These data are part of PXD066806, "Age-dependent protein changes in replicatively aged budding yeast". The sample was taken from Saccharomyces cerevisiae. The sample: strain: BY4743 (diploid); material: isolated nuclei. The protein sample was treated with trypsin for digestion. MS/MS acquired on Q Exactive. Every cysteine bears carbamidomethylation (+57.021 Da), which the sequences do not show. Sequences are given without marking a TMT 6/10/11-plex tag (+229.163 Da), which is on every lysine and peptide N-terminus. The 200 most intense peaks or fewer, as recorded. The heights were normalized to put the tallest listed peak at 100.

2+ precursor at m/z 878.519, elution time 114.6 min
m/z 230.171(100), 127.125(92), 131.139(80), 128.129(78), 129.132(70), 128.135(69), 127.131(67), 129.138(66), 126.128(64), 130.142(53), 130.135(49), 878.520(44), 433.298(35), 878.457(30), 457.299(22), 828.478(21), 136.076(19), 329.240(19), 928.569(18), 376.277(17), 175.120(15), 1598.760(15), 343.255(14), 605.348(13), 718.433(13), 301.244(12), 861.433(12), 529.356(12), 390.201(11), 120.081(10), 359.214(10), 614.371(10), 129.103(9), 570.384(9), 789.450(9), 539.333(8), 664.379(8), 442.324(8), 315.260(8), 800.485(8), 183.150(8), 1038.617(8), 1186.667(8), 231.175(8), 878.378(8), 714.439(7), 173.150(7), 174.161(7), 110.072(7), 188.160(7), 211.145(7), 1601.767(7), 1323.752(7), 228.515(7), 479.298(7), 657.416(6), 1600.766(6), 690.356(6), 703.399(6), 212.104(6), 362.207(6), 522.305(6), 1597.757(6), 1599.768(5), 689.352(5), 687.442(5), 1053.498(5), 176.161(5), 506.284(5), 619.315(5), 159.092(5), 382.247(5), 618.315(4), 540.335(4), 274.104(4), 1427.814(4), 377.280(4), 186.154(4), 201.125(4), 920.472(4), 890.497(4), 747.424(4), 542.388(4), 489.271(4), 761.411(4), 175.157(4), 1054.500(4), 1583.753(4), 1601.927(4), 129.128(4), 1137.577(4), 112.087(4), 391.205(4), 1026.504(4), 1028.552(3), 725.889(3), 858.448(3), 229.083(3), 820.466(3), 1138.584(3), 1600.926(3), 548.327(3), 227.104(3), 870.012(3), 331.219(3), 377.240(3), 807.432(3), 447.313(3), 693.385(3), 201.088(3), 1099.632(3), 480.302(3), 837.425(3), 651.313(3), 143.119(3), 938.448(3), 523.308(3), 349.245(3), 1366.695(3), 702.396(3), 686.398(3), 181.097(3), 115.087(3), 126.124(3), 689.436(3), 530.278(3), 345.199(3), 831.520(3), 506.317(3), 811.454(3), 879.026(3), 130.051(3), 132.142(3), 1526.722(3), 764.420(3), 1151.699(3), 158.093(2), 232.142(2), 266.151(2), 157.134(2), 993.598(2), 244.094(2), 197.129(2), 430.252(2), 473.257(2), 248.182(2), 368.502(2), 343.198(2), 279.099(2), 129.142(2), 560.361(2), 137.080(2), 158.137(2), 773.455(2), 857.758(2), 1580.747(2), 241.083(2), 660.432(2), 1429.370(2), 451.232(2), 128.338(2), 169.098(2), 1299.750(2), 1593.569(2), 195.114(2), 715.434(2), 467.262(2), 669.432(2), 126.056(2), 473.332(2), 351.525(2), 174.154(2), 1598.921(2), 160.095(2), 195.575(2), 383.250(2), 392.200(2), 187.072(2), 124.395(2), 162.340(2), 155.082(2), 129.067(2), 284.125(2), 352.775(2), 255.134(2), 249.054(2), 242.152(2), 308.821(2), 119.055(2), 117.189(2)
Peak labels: 376.277 (y_1 +K); 433.298 (y_2 +G); 548.327 (y_3 +D); 605.348 (y_4 +G); 718.433 (y_5 +L); 831.520 (y_6 +I); 928.569 (y_7 +P); 1099.632 (y_9 +GN); 1186.667 (y_10 +S); 1299.750 (y_11 +L); 1427.814 (y_12 +Q); 329.240 (b_1 +V); 457.299 (b_2 +Q); 570.384 (b_3 +L); 657.416 (b_4 +S); 714.439 (b_5 +G); 828.478 (b_6 +N); 1038.617 (b_8 +PI); 1151.699 (b_9 +L); 1323.752 (b_11 +GD); 811.454 (b_6-NH3); 301.244 (a_1); 542.388 (a_3); 800.485 (a_6); 870.012 (precursor-NH3++); 878.520 (precursor++); 230.171 (intact tag); 126.124 (reporter); 126.128 (reporter); 127.125 (reporter); 127.131 (reporter); 128.129 (reporter); 128.135 (reporter); 129.128 (reporter); 129.132 (reporter); 129.138 (reporter); 129.142 (reporter); 130.135 (reporter); 130.142 (reporter); 131.139 (reporter); 132.142 (reporter M+1); 231.175 (intact tag M+1); 377.280 (y_1 M+1); 879.026 (precursor++ M+1)
Best match: VQLSGNPILGDGK (confidence 0.99)
PTMs: only the fixed ones | Share of listed intensity explained: 63% | Cleavages seen: 12 of 12 | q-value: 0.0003 | Precursor neutral mass: 1755.023 Da | Residues the ladder does not order: none